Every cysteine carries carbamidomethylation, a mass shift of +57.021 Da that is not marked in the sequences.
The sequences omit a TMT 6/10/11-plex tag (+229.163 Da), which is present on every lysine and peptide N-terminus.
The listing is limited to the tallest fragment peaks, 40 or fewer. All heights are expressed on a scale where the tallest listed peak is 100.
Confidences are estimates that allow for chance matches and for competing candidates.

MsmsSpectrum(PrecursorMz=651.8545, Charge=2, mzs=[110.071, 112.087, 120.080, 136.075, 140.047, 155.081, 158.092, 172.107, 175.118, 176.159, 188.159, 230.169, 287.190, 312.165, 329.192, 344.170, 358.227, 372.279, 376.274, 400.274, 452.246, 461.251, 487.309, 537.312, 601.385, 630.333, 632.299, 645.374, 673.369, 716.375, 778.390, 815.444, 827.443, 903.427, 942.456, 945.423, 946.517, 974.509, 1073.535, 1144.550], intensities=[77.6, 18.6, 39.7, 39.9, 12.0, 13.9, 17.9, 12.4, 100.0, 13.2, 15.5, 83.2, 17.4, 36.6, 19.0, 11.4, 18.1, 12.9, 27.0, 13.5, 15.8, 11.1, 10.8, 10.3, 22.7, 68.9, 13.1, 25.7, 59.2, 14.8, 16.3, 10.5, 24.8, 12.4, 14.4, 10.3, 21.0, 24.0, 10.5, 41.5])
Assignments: 175.118 is y1 +R | 329.192 is y3 +PG | 630.333 is y6 +PGF | 903.427 is y9 +SGE | 287.190 is b1 +G | 400.274 is b2 +L | 487.309 is b3 +S | 673.369 is b5 +GE | 827.443 is b7 +PG | 974.509 is b8 +F | 158.092 is y1-NH3 | 312.165 is y3-NH3 | 372.279 is a2 | 645.374 is a5 | 946.517 is a8 | 155.081 is int. PG | 112.087 is R-NH3 immonium | 120.080 is F immonium | 230.169 is whole tag
Top hit: GLSGEPGFPGR (prob. 99%)
Modified residues: only the fixed ones
Theoretical neutral mass: 1301.6931 Da
Matched intensity: 60%
Bonds covered: 7 of 10
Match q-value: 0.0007
Neutral mass: 1301.694 Da

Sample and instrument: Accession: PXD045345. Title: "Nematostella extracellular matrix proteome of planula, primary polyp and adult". Sample origin: Nematostella vectensis. The sample: material: decellularized mesoglea (extracellular matrix). The protein sample was treated with trypsin for digestion. Data acquired on Q Exactive.